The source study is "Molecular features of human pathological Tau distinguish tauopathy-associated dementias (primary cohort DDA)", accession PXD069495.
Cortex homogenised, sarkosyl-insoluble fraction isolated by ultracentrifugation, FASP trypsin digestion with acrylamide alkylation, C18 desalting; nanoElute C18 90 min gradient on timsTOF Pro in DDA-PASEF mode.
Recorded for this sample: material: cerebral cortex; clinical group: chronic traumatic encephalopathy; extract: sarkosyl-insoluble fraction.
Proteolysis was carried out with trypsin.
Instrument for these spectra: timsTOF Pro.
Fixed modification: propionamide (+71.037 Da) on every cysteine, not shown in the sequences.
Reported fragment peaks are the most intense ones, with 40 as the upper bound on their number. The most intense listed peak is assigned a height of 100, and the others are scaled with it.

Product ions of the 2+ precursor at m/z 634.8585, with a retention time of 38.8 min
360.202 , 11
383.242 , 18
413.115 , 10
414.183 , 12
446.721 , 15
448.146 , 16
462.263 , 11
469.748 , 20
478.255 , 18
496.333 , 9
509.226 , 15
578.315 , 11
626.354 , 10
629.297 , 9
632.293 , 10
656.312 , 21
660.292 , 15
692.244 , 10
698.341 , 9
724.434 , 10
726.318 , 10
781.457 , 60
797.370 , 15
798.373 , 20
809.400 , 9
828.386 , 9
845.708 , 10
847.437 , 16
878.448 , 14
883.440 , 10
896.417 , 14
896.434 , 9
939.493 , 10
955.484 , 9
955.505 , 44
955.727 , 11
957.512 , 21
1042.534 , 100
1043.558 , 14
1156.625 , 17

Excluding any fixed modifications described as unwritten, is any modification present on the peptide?
No, there is none to report.

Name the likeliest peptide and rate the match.
ILSCGEVIHVK
Certainty: 99%

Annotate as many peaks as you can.
y3 = 383.242, y8-NH3++ = 469.748, y8++ = 478.255, y4 = 496.333, y10++ = 578.315, b6-H2O = 656.312, y6 = 724.434, y7 = 781.457, y8 = 955.505, y9 = 1042.534

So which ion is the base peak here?
Ion: y9. m/z: 1042.534. Corresponds to the last 9 residues (SCGEVIHVK), charge 1+.